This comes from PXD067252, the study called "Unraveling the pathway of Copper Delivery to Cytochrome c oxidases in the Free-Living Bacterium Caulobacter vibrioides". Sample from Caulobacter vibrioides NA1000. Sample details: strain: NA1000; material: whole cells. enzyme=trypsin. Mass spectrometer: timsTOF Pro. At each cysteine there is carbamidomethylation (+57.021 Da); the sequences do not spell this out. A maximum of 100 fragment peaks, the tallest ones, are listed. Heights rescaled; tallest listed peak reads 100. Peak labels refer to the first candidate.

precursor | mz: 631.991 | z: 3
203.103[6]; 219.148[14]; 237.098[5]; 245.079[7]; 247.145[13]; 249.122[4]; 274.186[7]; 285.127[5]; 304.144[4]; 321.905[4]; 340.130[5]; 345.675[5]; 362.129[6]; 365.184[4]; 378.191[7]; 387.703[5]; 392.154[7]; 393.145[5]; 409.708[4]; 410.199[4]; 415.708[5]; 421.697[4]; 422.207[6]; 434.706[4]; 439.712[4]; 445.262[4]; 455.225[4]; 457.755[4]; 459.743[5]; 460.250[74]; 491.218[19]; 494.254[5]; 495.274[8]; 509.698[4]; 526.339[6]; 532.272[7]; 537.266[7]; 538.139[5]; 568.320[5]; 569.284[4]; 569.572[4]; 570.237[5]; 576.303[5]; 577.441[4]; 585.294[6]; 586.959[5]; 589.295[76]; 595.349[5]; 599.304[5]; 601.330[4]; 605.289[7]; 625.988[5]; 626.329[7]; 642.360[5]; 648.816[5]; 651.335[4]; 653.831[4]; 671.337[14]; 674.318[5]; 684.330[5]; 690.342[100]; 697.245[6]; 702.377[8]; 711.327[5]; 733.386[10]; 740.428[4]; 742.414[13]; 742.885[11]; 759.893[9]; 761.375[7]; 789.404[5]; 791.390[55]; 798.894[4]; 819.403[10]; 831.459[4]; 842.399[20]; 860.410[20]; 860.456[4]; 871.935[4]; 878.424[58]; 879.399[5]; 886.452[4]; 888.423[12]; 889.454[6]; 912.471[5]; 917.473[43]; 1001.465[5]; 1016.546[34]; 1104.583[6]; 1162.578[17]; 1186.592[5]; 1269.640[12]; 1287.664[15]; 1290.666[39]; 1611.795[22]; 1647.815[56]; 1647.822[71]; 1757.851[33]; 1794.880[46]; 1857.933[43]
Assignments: int TT (203.103) | a2 (219.148) | int ED (245.079) | b2 (247.145) | y2 (274.186) | y6^2+ (345.675) | y8^2+ (439.712) | y4 (460.250) | b4 (491.218) | y5 (589.295) | parent-18^3+ (625.988) | y6 (690.342) | y14^2+ (702.377) | y15^2+ (759.893) | b7 (789.404) | y7 (791.390) | b8 (860.456) | y8 (878.424) | b9 (917.473) | b10 (1016.546) | y12 (1162.578) | b12-18 (1186.592) | b13-18 (1287.664) | y13 (1290.666) | y16 (1647.815) | y17 (1794.880)
Likeliest peptide: VFEDLKGAGVSTTEGEVR (confidence 0.99)
PTMs: none; Chemical formula: C81H132N22O30; Backbone bonds with an ion: 15 of 17; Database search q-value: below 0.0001; Residues whose order the peaks leave open: G15-E16, V17-R18